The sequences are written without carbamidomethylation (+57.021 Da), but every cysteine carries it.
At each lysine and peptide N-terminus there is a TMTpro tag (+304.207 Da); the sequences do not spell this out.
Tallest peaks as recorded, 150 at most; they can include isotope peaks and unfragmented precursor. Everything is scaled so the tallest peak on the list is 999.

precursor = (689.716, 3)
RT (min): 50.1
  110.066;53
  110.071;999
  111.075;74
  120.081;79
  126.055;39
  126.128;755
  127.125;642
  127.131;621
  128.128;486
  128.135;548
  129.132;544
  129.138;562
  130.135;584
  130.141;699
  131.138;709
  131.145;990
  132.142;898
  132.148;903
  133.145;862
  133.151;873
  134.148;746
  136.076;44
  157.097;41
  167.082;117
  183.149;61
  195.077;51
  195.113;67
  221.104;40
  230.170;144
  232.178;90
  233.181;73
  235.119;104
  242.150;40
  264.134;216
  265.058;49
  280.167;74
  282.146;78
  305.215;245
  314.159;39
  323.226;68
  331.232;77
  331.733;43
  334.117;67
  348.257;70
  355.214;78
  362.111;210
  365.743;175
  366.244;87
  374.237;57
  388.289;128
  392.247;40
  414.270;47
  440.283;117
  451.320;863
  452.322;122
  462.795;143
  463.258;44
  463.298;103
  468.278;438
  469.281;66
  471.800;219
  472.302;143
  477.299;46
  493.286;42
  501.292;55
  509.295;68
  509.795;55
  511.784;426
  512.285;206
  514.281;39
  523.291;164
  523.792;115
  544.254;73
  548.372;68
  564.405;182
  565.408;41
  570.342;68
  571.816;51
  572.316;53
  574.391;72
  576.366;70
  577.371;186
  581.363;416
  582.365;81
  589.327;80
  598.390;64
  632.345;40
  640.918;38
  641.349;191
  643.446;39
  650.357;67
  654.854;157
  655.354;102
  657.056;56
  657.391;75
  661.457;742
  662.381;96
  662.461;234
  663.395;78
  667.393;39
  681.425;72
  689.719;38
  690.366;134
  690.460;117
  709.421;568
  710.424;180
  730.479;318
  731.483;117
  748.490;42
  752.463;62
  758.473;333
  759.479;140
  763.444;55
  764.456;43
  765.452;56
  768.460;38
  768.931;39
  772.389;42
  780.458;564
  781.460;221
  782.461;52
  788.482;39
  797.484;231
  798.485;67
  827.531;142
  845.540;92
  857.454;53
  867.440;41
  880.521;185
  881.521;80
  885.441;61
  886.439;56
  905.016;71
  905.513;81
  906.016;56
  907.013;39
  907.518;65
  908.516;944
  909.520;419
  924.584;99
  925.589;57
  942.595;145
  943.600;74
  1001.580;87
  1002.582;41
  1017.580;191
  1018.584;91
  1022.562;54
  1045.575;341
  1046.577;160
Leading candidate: YLQAQHPPS[+79.9663]PIK (99%)
PTMs: phosphorylation on S9
Molecular formula: C80[13C]14H150N19[15N]4O26P
Calculated mass: 2066.1211 Da
Matched intensity: 80%
Source protein: Protein Daple (CCDC88C, Q9P219)
Residues: 219-230
Protein's organism: Homo sapiens
Order not shown by the fragments: P8-S9
What each peak is:
* 110.071 = imm H
* 131.145 = tag reporter
* 908.516 = b5
* 132.148 = tag reporter
* 132.142 = tag reporter
* 133.151 = tag reporter
* 451.320 = y1
* 133.145 = tag reporter
* 126.128 = tag reporter
* 134.148 = tag reporter
* 661.457 = y3
* 131.138 = tag reporter
* 130.141 = tag reporter
* 127.125 = tag reporter
* 127.131 = tag reporter
* 130.135 = tag reporter
* 709.421 = b3
* 780.458 = b4
* 129.138 = tag reporter
* 128.135 = tag reporter
* 129.132 = tag reporter
* 128.128 = tag reporter
* 468.278 = b1
* 511.784 = y6++
* 909.520 = b5 isotope
* 581.363 = b2
* 1045.575 = b6
* 730.479 = y4-H3PO4
* 305.215 = intact tag
* 662.461 = y3 isotope
* 781.460 = b4 isotope
* 362.111 = internal PPS[+79.9663]
* 512.285 = y6++ isotope
* 1017.580 = a6
* 880.521 = a5
* 564.405 = y2
* 710.424 = b3 isotope
* 365.743 = y4-H3PO4++
* 523.291 = b6++
* 1046.577 = b6 isotope
* 654.854 = b9-H3PO4++
* 462.795 = y6-H3PO4++
* 827.531 = y5-H3PO4
* 452.322 = y1 isotope
* 731.483 = y4-H3PO4 isotope
* 440.283 = a1
* 523.792 = b6++ isotope
* 235.119 = internal HP
* 463.298 = y6-H3PO4++ isotope
* 655.354 = b9-H3PO4++ isotope
* 924.584 = y6-H3PO4
* 1018.584 = a6 isotope
* 366.244 = y4-H3PO4++ isotope
* 582.365 = b2 isotope
* 881.521 = a5 isotope
* 331.232 = y3++
* 657.391 = precursor-H3PO4+++ isotope
* 111.075 = imm H isotope
* 681.425 = a3
* 195.113 = internal PP
* 469.281 = b1 isotope
* 752.463 = a4
* 925.589 = y6-H3PO4 isotope
* 657.056 = precursor-H3PO4+++
* 1022.562 = y6
* 572.316 = b7++ isotope
* 782.461 = b4 2nd isotope
* 571.816 = b7++
* 265.058 = internal PS[+79.9663]
* 414.270 = y5-H3PO4++
* 463.258 = y5++
* 136.076 = imm Y
* 331.733 = y3++ isotope
* 565.408 = y2 isotope
* 242.150 = internal LQ
* 643.446 = y3-H2O
* 514.281 = b6-H2O++
* 689.719 = precursor+++

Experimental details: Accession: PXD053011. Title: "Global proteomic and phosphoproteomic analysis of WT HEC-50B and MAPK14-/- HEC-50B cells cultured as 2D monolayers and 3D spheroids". The specimen is from Homo sapiens. Recorded for this sample: strain: HEC-50B; material: cells; time: 12 days culture; extract: phosphopeptides (Fe-NTA enrichment); mixed conditions: wild type and MAPK14 knockout, 2D monolayer and 3D spheroid; fraction: 2. The digest was prepared with trypsin. The instrument was Orbitrap Exploris 480, and the fragmentation method was HCD.